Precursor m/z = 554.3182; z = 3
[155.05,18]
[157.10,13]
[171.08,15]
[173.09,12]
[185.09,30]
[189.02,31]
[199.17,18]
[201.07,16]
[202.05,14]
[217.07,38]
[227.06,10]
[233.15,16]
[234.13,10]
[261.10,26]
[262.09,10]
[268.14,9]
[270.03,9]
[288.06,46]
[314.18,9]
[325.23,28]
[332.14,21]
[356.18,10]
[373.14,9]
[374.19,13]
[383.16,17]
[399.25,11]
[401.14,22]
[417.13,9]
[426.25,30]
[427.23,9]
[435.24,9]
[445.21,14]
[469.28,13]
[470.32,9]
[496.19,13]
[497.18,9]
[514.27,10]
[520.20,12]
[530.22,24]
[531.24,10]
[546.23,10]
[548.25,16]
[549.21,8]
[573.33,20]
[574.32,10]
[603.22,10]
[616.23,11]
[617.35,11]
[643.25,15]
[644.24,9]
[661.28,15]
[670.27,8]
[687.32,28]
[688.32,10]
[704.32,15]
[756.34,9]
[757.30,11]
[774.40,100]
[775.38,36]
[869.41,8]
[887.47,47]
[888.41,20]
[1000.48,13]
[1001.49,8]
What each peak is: 155.05 [y1]; 268.14 [y2]; 325.23 [y3]; 426.25 [y4]; 573.33 [y5]; 687.32 [y6]; 1000.48 [y9]; 217.07 [b2]; 288.06 [b3]; 401.14 [b4]; 548.25 [b5]; 661.28 [b6]; 270.03 [b3-H2O]; 383.16 [b4-H2O]; 530.22 [b5-H2O]; 189.02 [a2]; 373.14 [a4]; 520.20 [a5]; 435.24 [b8-H2O(2+) or y8-H2O(2+)]; 774.40 [y7 or b7]; 887.47 [y8 or b8]; 427.23 [y4 iso1]; 531.24 [b5-H2O iso1]; 574.32 [y5 iso1]; 688.32 [y6 iso1]; 1001.49 [y9 iso1]
Potential peptides:
1. SEALFLLLSNFTGLK(+8), 99%
Elemental formula: C72[13C]6H125N15[15N]2O22
Share of listed intensity explained: 54%
Protein's organism: Homo sapiens
Observed mass: 1659.933 Da

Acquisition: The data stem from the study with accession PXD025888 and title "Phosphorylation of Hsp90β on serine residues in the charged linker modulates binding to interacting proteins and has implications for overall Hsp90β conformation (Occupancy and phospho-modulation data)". Species: Homo sapiens. The mass spectrometer used for acquisition was Orbitrap Fusion. Fragment m/z values are accurate only to about 0.5.